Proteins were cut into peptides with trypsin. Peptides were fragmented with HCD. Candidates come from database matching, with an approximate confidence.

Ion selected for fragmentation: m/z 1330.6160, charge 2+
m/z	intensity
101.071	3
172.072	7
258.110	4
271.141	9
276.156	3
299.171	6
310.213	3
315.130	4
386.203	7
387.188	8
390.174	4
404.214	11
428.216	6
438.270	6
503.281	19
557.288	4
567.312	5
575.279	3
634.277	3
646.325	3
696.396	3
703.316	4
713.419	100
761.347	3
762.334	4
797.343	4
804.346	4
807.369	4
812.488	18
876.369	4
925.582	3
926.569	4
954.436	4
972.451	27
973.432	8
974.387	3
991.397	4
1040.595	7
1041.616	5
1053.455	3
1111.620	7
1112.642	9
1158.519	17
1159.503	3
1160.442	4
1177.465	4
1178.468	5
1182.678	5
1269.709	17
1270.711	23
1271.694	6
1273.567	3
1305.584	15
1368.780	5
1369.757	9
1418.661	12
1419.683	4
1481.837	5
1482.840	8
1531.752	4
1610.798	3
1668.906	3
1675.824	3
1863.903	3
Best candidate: GNVFTDYSTGSILFGEPATNAQHSF [confident, 99%]
Precursor error: -0.6 ppm
Explained intensity: 23%
Cleavages seen: 12 of 24
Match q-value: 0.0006
Termini: one end was not made by the enzyme
Stretches of unproven order: G1-N2, F4-D6, S8-T9, G10-S11, G15-E16, P17-T19, N20-Q22, H23-F25
Matched peaks: {"y3 +HSF": 390.174, "y6 +NAQ": 703.316, "y9 +PAT": 972.451, "y11 +GE": 1158.519, "y12 +F": 1305.584, "y13 +L": 1418.661, "y14 +I": 1531.752, "y16 +GS": 1675.824, "y18 +ST": 1863.903, "b2 +GN": 172.072, "b3 +V": 271.141, "b6 +FTD": 634.277, "b7 +Y": 797.343, "y9-H2O": 954.436, "imm Q": 101.071}